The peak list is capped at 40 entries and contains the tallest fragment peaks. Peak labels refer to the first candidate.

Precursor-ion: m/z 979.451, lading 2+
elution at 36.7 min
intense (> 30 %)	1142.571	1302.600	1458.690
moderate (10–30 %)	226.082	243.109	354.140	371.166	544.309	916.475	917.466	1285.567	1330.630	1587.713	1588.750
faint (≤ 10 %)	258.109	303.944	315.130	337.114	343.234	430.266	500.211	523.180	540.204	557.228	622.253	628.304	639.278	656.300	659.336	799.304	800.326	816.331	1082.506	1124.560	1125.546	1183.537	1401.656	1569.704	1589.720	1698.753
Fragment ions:
- y(3) +PVK, 343.234
- y(4) +S, 430.266
- y(5) +N, 544.309
- y(6) +D, 659.336
- y(9) +GSI, 916.475
- y(11) +PE, 1142.571
- y(12) +C[+57.0215], 1302.600
- y(13) +V, 1401.656
- y(14) +G, 1458.690
- b(2) +NQ, 243.109
- b(3) +Q, 371.166
- b(4) +E, 500.211
- b(5) +G, 557.228
- b(6) +V, 656.300
- b(7) +C[+57.0215], 816.331
- y(11)-H2O, 1124.560
- y(11)-NH3, 1125.546
- y(12)-NH3, 1285.567
- y(16)-NH3, 1698.753
- b(2)-NH3, 226.082
- b(3)-NH3, 354.140
- b(5)-NH3, 540.204
- b(6)-NH3, 639.278
- b(7)-NH3, 799.304
- a(6), 628.304
- QE internal, 258.109
- QEG internal, 315.130
Peptide: NQQEGVC[+57.0215]PEGSIDNSPVK
Reliability: confident, 99%
PTMs: carbamidomethylation on C7
From protein: Serotransferrin (Tf, Q921I1)
Protein positions: 344-361
Organism: Mus musculus

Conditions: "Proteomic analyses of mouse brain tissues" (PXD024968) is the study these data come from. Sample organism: Mus musculus. Protein digestion was performed with trypsin. Instrument: Q Exactive HF (fragmentation by HCD).